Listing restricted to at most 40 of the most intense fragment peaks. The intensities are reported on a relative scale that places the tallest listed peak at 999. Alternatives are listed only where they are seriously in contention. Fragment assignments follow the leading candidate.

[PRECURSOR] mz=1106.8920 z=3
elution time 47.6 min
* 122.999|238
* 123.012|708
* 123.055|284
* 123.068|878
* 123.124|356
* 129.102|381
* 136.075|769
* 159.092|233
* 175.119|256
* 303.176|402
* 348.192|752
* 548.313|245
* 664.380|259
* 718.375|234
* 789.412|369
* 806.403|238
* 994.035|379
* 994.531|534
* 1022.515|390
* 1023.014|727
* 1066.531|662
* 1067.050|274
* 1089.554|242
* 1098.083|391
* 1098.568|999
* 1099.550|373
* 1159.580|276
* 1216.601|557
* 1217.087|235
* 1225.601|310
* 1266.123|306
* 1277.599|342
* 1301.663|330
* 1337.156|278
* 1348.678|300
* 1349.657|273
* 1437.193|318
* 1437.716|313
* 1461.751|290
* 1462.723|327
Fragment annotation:
548.313,y_4
806.403,y_6 +EE
1277.599,y_10
1022.515,y_18++
348.192,b_3 +LAY
718.375,b_7
789.412,b_8 +A
129.102,y_1-H2O
136.075,Imm-Y
159.092,Imm-W
1023.014,y_18++ iso1
Suggested sequence: LAYVAEAAVNWSPDLGTVLANEEVEEWKSK
Posterior probability: 0.60
Not ruled out: -
Neutral mass: 3317.654 Da

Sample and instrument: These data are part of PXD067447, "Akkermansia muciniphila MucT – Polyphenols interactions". The sample under study is from Akkermansia muciniphila ATCC BAA-835. Sample details: strain: MucT (ATCC BAA-835); material: cells; medium: basal medium; treatment: vehicle control; time: 21 h. Proteins were digested with trypsin. Acquired on Orbitrap Exploris 480 with HCD.